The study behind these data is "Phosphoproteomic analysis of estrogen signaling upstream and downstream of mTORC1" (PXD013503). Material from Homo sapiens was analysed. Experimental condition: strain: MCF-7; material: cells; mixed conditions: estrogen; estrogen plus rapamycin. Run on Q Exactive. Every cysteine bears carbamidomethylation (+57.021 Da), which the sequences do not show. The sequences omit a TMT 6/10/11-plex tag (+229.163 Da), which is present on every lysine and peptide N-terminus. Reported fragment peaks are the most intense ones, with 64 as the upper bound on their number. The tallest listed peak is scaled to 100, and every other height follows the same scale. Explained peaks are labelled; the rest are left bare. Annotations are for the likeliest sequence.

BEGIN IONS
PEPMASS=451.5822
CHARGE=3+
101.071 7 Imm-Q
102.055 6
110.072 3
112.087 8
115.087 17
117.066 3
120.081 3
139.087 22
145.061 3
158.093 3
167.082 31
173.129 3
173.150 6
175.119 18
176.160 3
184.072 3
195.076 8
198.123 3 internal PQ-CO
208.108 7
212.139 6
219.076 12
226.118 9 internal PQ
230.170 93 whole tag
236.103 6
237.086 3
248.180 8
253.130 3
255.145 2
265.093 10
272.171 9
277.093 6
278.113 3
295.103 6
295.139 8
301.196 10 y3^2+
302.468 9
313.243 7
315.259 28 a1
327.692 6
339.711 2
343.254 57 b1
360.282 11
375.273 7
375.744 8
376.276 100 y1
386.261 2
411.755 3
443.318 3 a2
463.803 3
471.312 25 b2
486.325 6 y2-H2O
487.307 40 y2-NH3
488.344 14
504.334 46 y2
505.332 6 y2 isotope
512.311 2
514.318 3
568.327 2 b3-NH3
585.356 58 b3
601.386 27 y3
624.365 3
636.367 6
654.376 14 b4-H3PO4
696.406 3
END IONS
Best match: IQNS[Phospho]PQK (99%)
Modifications: phosphorylation on S4
Calculated monoisotopic mass: 1351.7267 Da
Precursor mass error: -1.4 ppm
Explained intensity: 62%
Backbone bonds with an ion: 6 of 6
Measured neutral mass: 1351.725 Da
Order not shown by the fragments: none